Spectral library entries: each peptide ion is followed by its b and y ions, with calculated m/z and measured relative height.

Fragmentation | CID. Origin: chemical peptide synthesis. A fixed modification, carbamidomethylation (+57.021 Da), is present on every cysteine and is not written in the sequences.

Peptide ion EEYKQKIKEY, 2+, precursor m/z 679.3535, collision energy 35
[550.251,1.000] <b4>
[588.817,0.593] <b9++>
[439.219,0.346] <y3>
[524.295,0.271] <b8++>
[919.488,0.271] <b7>
[1047.583,0.198] <b8>
[808.456,0.173] <y6>
[936.551,0.161] <y7>
[552.303,0.136] <y4>
[614.832,0.123] <y9++>
[460.248,0.086] <b7++>
[806.404,0.086] <b6>
[468.779,0.074] <y7++>
[1099.615,0.074] <y8>
[259.092,0.062] <b2>
[311.124,0.049] <y2>
[422.156,0.037] <b3>

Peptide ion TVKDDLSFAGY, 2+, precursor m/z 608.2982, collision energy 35
[977.494,1.000] <b9>
[517.761,0.840] <b10++>
[1015.473,0.650] <y9>
[672.356,0.560] <b6>
[544.240,0.550] <y5>
[906.457,0.490] <b8>
[1034.515,0.490] <b10>
[239.103,0.440] <y2>
[457.208,0.330] <y4>
[508.240,0.300] <y9++>
[759.388,0.300] <b7>
[310.140,0.280] <y3>
[559.272,0.240] <b5>
[489.251,0.210] <b9++>
[182.081,0.200] <y1>
[444.245,0.180] <b4>
[453.732,0.120] <b8++>
[201.123,0.110] <b2>
[887.378,0.110] <y8>
[657.324,0.060] <y6>
[329.218,0.040] <b3>
[772.351,0.030] <y7>

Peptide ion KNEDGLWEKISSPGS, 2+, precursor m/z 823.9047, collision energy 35
[771.383,1.000] <b14++>
[1160.595,0.475] <y11>
[1387.685,0.410] <b12>
[487.215,0.361] <b4>
[260.124,0.295] <y3>
[972.442,0.262] <b8>
[990.489,0.246] <y9>
[1213.621,0.246] <b10>
[675.367,0.229] <y7>
[804.410,0.229] <y8>
[657.320,0.213] <b6>
[1100.537,0.213] <b9>
[694.346,0.197] <b12++>
[638.314,0.148] <y12++>
[347.156,0.131] <y4>
[702.836,0.131] <y13++>
[843.400,0.131] <b7>
[742.873,0.115] <b13++>
[1300.653,0.115] <b11>
[1518.707,0.098] <y14>
[547.272,0.082] <y6>
[650.830,0.082] <b11++>
[544.236,0.066] <b5>
[550.772,0.066] <b9++>
[607.314,0.066] <b10++>
[243.145,0.049] <b2>
[372.188,0.049] <b3>
[486.725,0.049] <b8++>
[552.290,0.049] <y10++>
[1103.573,0.049] <y10>
[1275.622,0.049] <y12>
[1404.664,0.049] <y13>
[434.188,0.033] <y5>

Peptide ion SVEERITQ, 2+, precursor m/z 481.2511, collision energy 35
[775.394,1.000] <y6>
[815.426,0.450] <b7>
[714.378,0.330] <b6>
[187.108,0.290] <b2>
[388.201,0.290] <y6++>
[248.124,0.270] <y2>
[646.352,0.200] <y5>
[147.076,0.130] <y1>
[517.309,0.090] <y4>
[601.294,0.070] <b5>
[316.150,0.060] <b3>
[437.735,0.060] <y7++>
[445.193,0.060] <b4>
[361.208,0.050] <y3>
[408.217,0.040] <b7++>
[259.158,0.010] <y4++>

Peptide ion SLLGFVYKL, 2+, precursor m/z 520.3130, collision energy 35
[454.766,1.000] <b8++>
[839.503,0.640] <y7>
[908.524,0.510] <b8>
[726.419,0.420] <y6>
[780.429,0.380] <b7>
[201.123,0.300] <b2>
[314.207,0.160] <b3>
[420.255,0.160] <y7++>
[423.260,0.160] <y3>
[617.366,0.160] <b6>
[260.197,0.150] <y2>
[669.397,0.100] <y5>
[371.229,0.060] <b4>

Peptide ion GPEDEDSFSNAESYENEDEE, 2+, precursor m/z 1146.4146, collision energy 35
[1014.353,1.000] <y8>
[1278.476,0.760] <b12>
[1415.508,0.610] <y12>
[877.321,0.480] <b8>
[927.321,0.280] <y7>
[1528.571,0.270] <b14>
[1214.433,0.260] <y10>
[1328.476,0.260] <y11>
[764.258,0.240] <y6>
[964.353,0.220] <b9>
[1365.508,0.220] <b13>
[1657.614,0.210] <b15>
[635.216,0.170] <y5>
[1078.396,0.160] <b10>
[1900.699,0.120] <b17>
[643.221,0.100] <b6>
[1562.577,0.090] <y13>
[730.253,0.080] <b7>
[528.194,0.070] <b5>
[399.151,0.060] <b4>
[521.173,0.060] <y4>
[1771.657,0.060] <b16>
[1764.635,0.050] <y15>
[1649.609,0.030] <y14>
[392.130,0.020] <y3>
[1149.433,0.010] <b11>
[1893.678,0.010] <y16>

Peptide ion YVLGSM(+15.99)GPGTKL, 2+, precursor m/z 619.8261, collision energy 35
[488.760,1.000] <y10++>
[976.513,0.800] <y10>
[863.429,0.620] <y9>
[263.139,0.300] <b2>
[979.455,0.180] <b10>
[572.340,0.130] <y6>
[806.408,0.130] <y8>
[376.223,0.100] <b3>
[260.197,0.080] <y2>
[515.319,0.080] <y5>
[538.294,0.060] <y11++>
[554.279,0.060] <b11++>
[667.312,0.060] <b6>
[719.376,0.050] <y7>
[724.333,0.040] <b7>
[433.245,0.030] <b4>
[520.277,0.030] <b5>
[361.245,0.020] <y3>
[432.218,0.020] <y9++>
[878.408,0.020] <b9>
[403.707,0.010] <y8++>
[418.266,0.010] <y4>

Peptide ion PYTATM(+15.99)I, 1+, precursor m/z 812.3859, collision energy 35
[681.291,1.000] <b6>
[534.256,0.889] <b5>
[552.270,0.489] <y5>
[380.185,0.422] <y3>
[433.208,0.367] <b4>
[362.171,0.278] <b3>
[451.222,0.233] <y4>
[261.123,0.100] <b2>
[715.333,0.100] <y6>
[279.137,0.089] <y2>

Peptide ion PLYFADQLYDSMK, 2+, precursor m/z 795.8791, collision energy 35
[1217.551,1.000] <y10>
[1380.614,1.000] <y11>
[1070.482,0.950] <y9>
[999.445,0.725] <y8>
[707.340,0.375] <b6>
[756.360,0.375] <y6>
[884.418,0.375] <y7>
[643.276,0.350] <y5>
[374.207,0.300] <b3>
[480.212,0.250] <y4>
[592.313,0.250] <b5>
[1226.573,0.250] <b10>
[365.185,0.225] <y3>
[948.483,0.225] <b8>
[521.276,0.175] <b4>
[690.811,0.175] <y11++>
[1111.546,0.100] <b9>
[535.745,0.075] <y9++>
[835.398,0.075] <b7>
[1313.605,0.075] <b11>
[609.279,0.050] <y10++>
[747.353,0.050] <y12++>
[1444.645,0.050] <b12>
[1493.698,0.050] <y12>

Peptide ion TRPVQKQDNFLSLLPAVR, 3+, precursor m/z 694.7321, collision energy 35
[755.477,1.000] <y7>
[442.277,0.560] <y4>
[868.561,0.450] <y8>
[555.361,0.340] <y5>
[668.445,0.330] <y6>
[664.359,0.280] <b11++>
[820.960,0.260] <b14++>
[582.336,0.250] <b5>
[869.486,0.210] <b15++>
[477.262,0.170] <b8++>
[258.156,0.150] <b2>
[764.418,0.150] <b13++>
[913.020,0.140] <y16++>
[454.277,0.130] <b4>
[686.883,0.120] <y12++>
[710.431,0.120] <b6>
[1015.630,0.090] <y9>
[1129.673,0.090] <y10>
[954.539,0.080] <b17++>
[534.283,0.070] <b9++>
[750.930,0.070] <y13++>
[607.817,0.060] <b10++>
[905.005,0.060] <b16++>
[953.516,0.060] <b8>
[838.489,0.040] <b7>
[1244.700,0.040] <y11>
[565.340,0.030] <y10++>
[814.960,0.030] <y14++>
[345.224,0.020] <y3>
[355.209,0.020] <b3>
[419.748,0.020] <b7++>
[622.854,0.020] <y11++>
[707.875,0.020] <b12++>
[864.494,0.020] <y15++>
[1067.559,0.020] <b9>
[1214.628,0.020] <b10>
[508.319,0.010] <y9++>
[991.071,0.010] <y17++>

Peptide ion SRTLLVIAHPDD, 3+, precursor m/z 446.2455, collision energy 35
[335.716,1.000] <b6++>
[667.305,0.910] <y6>
[334.156,0.880] <y6++>
[554.221,0.760] <y5>
[383.690,0.720] <y7++>
[571.356,0.650] <b5>
[670.425,0.600] <b6>
[392.258,0.560] <b7++>
[427.777,0.490] <b8++>
[602.346,0.250] <b11++>
[286.182,0.180] <b5++>
[496.306,0.180] <b9++>
[766.373,0.180] <y7>
[440.232,0.100] <y8++>
[483.183,0.100] <y4>
[346.124,0.080] <y3>
[458.272,0.070] <b4>
[242.095,0.040] <y4++>
[277.614,0.040] <y5++>
[345.188,0.020] <b3>
[544.832,0.020] <b10++>
[134.045,0.010] <y1>
[244.140,0.010] <b2>

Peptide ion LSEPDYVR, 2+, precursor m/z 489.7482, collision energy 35
[649.330,1.000] <y5>
[778.373,0.330] <y6>
[330.166,0.130] <b3>
[389.690,0.120] <y6++>
[201.123,0.110] <b2>
[865.405,0.110] <y7>
[274.187,0.100] <y2>
[175.119,0.040] <y1>
[437.251,0.040] <y3>
[325.169,0.030] <y5++>
[433.206,0.020] <y7++>
[542.246,0.020] <b5>
[552.278,0.020] <y4>

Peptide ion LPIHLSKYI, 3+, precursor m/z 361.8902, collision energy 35
[485.790,1.000] <y8++>
[324.228,0.130] <b3>
[437.263,0.110] <y7++>
[476.784,0.110] <b8++>
[132.102,0.040] <y1>
[380.721,0.040] <y6++>
[461.287,0.040] <b4>
[211.144,0.030] <b2>
[295.165,0.030] <y2>
[312.192,0.030] <y5++>
[231.147,0.020] <b4++>
[510.292,0.020] <y4>
[623.376,0.020] <y5>
[760.435,0.020] <y6>
[212.134,0.010] <y3++>
[331.205,0.010] <b6++>